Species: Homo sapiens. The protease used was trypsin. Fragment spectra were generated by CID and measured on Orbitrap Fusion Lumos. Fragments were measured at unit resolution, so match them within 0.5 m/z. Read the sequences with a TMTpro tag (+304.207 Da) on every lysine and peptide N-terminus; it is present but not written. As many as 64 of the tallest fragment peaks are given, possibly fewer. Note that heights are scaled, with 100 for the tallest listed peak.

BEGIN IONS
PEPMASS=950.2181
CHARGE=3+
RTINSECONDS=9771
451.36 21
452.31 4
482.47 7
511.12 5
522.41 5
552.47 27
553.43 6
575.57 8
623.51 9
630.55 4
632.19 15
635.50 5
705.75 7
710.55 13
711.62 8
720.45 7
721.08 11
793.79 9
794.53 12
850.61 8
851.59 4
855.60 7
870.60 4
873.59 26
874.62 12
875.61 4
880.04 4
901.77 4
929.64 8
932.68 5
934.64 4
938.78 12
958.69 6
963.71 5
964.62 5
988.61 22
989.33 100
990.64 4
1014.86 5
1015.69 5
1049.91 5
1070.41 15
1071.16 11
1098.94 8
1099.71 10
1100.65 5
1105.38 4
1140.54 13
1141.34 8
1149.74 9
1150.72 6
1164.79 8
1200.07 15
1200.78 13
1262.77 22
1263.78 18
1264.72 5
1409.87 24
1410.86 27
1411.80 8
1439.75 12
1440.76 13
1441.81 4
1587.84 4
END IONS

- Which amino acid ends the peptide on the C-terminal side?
  Lysine, symbol K.

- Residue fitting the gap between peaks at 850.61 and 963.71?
  The peaks are 113.10 apart, matching leucine or isoleucine (L/I) with residue mass 113.08.

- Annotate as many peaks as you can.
  451.36	y1 +K
552.47	y2 +T
623.51	y3 +A
710.55	y4 +S
873.59	y5 +Y
1439.75	y10
720.45	y10++
630.55	b3 +VLL
850.61	b5 +YG
963.71	b6 +L
1149.74	b8 +GE
575.57	b8++
1262.77	b9 +I
632.19	b9++
1409.87	b10 +F
988.61	b15++
1070.41	b16++ +Y
1200.07	b19++ +SAT
855.60	y5-H2O
934.64	y14-H2O++
452.31	y1 13C
553.43	y2 13C
711.62	y4 13C
851.59	b5 13C
874.62	y5 13C
1150.72	b8 13C
1263.78	b9 13C
1440.76	y10 13C

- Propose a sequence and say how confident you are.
  VLLYGLGEIFPIENIYSATK (prob. 0.99)

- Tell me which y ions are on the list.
  y1, y2, y3, y4, y5 and y10.